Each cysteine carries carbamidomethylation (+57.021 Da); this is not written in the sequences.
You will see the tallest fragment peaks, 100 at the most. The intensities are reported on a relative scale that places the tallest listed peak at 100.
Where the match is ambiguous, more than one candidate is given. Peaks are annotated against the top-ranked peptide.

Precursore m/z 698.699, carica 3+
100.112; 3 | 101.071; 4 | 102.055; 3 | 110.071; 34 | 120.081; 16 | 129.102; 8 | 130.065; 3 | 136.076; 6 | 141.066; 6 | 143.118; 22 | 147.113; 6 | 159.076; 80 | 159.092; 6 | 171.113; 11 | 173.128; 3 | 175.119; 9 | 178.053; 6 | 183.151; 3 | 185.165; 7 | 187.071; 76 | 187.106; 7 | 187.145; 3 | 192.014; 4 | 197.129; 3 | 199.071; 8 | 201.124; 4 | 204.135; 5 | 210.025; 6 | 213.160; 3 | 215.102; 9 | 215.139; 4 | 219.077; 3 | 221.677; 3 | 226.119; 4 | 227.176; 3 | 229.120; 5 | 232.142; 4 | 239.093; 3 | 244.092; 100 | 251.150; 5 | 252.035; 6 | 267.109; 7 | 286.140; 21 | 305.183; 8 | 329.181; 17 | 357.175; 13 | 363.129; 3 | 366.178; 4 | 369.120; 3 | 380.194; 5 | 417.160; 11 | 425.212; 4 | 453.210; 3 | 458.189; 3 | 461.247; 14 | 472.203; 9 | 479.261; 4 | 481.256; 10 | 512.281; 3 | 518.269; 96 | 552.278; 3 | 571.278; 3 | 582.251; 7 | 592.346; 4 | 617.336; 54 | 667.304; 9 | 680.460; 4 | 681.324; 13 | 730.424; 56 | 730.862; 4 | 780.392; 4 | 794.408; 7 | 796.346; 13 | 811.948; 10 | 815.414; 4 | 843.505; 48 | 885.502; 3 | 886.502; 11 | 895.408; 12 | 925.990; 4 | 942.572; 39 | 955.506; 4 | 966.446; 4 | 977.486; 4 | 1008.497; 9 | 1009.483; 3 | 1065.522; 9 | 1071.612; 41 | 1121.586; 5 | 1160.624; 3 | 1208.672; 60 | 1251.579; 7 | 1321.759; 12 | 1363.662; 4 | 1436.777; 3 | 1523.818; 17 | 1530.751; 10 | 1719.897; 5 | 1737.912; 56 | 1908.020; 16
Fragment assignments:
  175.119 y1
  461.247 y4
  518.269 y5
  617.336 y6
  730.424 y7
  843.505 y8
  942.572 y9
  1071.612 y10
  1208.672 y11
  1321.759 y12
  1436.777 y13
  1523.818 y14
  811.948 y15^2
  1737.912 y16
  1908.020 y18
  187.071 b2
  244.092 b3
  357.175 b4
  472.203 b5
  571.278 b6
  1251.579 b12
  1719.897 y16-H2O
  159.076 a2
  329.181 a4
  143.118 GL-CO internal
  171.113 GL internal
  185.165 VI-CO internal
  187.106 VS internal
  201.124 LD-CO internal
  213.160 VI internal
  215.102 DV internal
  227.176 IL internal
  229.120 LD internal
  251.150 IH internal
  267.109 HE internal
  286.140 GLD internal
  366.178 DIH internal
  380.194 IHE internal
  417.160 DVSD internal
  453.210 SDIH internal
  479.261 IHEV internal
  101.071 imm. Q
  102.055 imm. E
  110.071 imm. H
Match: DAGLDVSDIHEVILVGGQTR, very strong, 99%
PTMs: none
Calculated monoisotopic mass: 2093.0753 Da
Explained intensity: 76%
Measured neutral mass: 2093.075 Da
Residues the ladder does not order: D1-A2, G17-T19

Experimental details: Digestion enzyme: trypsin. Measurements were performed with Orbitrap Fusion as the instrument. Processing: isotope clusters collapsed and converted to charge 1; other peaks left as measured.